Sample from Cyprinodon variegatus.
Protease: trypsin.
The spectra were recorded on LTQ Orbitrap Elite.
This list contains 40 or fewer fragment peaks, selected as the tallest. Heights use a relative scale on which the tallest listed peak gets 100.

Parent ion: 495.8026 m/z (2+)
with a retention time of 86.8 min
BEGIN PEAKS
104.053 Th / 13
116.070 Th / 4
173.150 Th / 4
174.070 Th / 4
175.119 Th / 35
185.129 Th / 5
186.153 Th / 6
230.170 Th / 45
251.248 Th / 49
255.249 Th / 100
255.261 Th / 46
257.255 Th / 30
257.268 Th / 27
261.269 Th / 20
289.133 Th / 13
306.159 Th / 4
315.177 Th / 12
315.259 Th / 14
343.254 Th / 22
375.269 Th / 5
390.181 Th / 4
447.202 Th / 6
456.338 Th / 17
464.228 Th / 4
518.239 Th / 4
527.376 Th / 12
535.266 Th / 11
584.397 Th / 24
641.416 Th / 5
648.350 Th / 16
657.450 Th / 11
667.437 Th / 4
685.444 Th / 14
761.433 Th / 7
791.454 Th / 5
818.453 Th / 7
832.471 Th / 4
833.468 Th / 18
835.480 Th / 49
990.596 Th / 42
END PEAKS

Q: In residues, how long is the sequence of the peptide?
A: The peptide has 7 residues.

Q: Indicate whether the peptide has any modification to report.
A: Yes, the peptide has a TMT 6/10/11-plex tag on the N-terminus.

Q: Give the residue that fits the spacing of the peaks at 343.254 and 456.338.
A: The residue mass of leucine or isoleucine (L/I) is 113.084, which matches the gap of 113.084.

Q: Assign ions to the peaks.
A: [(175.119, "y1"), (306.159, "y2"), (464.228, "y4"), (535.266, "y5"), (648.350, "y6"), (343.254, "b1"), (456.338, "b2"), (527.376, "b3"), (584.397, "b4"), (685.444, "b5"), (289.133, "y2-NH3"), (390.181, "y3-NH3"), (447.202, "y4-NH3"), (518.239, "y5-NH3"), (667.437, "b5-H2O"), (315.259, "a1"), (657.450, "a5"), (990.596, "precursor"), (104.053, "immonium M"), (230.170, "tag ion")]

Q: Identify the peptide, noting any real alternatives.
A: {"(+229.16)-LLAGTMR": "confident, 99%"}

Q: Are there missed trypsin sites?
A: No missed sites.

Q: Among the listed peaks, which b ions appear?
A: b1, b2, b3, b4 and b5.

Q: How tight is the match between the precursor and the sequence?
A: The calculated m/z comes out at 495.8020, for an error of +1.2 ppm.

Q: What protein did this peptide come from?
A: Regucalcin (A0A3Q2DBZ5), residues 114 to 120; the same sequence is also encoded elsewhere (other genes: 1).